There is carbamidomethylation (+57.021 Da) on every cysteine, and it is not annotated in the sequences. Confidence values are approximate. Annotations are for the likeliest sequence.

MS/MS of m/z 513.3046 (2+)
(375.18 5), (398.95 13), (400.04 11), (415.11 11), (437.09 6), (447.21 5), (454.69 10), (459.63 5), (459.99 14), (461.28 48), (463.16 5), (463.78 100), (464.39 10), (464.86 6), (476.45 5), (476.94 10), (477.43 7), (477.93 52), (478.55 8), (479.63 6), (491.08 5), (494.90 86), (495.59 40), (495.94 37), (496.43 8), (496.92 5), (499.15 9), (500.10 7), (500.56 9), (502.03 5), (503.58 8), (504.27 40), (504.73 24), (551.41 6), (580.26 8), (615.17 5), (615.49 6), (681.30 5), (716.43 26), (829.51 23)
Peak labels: {"463.78": "y9++", "500.56": "y5", "504.27": "prec-H2O++", "615.49": "y6", "716.43": "y7", "829.51": "y8"}
Possible sequences:
1. VPITDGKAPK - 99%
Elemental formula: C46H80N12O14; Mass error: +2.9 ppm; Share of listed intensity explained: 29%; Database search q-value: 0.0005; Measured neutral mass: 1024.595 Da; Order not fixed by the main ion series: G6-K10

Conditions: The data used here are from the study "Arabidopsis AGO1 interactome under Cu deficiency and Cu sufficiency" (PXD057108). organism=Arabidopsis thaliana. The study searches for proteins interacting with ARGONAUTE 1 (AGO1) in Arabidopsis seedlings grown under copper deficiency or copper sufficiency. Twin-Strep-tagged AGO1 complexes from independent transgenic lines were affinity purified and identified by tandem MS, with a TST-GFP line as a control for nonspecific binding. Seedlings grown 12 days on Cu-sufficient or Cu-deficient plates; TST-AGO1 complexes purified on Strep-Tactin XT; short SDS-PAGE, in-gel trypsin digestion, C18 desalting; nanoLC C18 60 min gradient, Orbitrap Fusion positive DDA Top50 with CID ion-trap MS/MS. Sample details: strain: Col-0; material: seedlings; time: 12 days growth; extract: Strep-Tactin affinity purification of TST-AGO1 complexes. The digestion used trypsin. Acquisition: CID on Orbitrap Fusion. Expect fragment mass errors of up to 0.5 m/z.